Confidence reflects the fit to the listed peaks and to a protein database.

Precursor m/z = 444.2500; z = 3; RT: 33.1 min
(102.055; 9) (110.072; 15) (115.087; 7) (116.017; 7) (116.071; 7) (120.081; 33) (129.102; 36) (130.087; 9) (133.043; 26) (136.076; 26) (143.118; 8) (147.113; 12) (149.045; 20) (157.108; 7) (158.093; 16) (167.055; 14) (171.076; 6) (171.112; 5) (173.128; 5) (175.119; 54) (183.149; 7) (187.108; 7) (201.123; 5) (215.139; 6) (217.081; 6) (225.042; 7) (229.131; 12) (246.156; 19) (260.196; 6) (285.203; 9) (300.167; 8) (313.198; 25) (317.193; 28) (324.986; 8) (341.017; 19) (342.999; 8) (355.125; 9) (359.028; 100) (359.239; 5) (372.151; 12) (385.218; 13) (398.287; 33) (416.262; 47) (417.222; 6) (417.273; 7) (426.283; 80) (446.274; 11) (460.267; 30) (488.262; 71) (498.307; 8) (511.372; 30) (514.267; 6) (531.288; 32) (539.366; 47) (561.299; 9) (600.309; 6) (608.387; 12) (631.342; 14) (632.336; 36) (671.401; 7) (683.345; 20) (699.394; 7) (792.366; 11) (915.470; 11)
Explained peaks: 175.119 [y1 +R], 246.156 [y2 +A], 317.193 [y3 +A], 416.262 [y4 +V], 531.288 [y5 +D], 632.336 [y6 +T], 792.366 [y7 +C[+57.0215]], 313.198 [b3 +RGV], 426.283 [b4 +L], 539.366 [b5 +L], 699.394 [b6 +C[+57.0215]], 915.470 [b8 +TD], 157.108 [y1-H2O], 158.093 [y1-NH3], 229.131 [y2-NH3], 300.167 [y3-NH3], 514.267 [y5-NH3], 285.203 [a3], 398.287 [a4], 511.372 [a5], 671.401 [a6], 133.043 [imm. C(cam)]
Likeliest peptide: RGVLLC[+57.0215]TDVAAR - probable, 90%
Mods: carbamidomethylation on C6
Elemental formula: C55H99N19O17S
Calculated mass: 1329.7187 Da
Share of listed intensity explained: 47%
Bond coverage: 9 of 11
Taxon: Homo sapiens
Measured neutral mass: 1329.728 Da

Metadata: Organism(s): Homo sapiens. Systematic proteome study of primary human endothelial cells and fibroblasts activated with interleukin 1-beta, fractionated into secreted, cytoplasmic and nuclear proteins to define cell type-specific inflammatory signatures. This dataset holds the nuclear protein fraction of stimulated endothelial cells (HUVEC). The sample: strain: HUVEC (primary human umbilical vein endothelial cells); material: endothelial cells; treatment: interleukin 1-beta; extract: nuclear protein fraction; method: label-free DDA, Q Exactive. Digest: trypsin. Peptide fragmentation: HCD.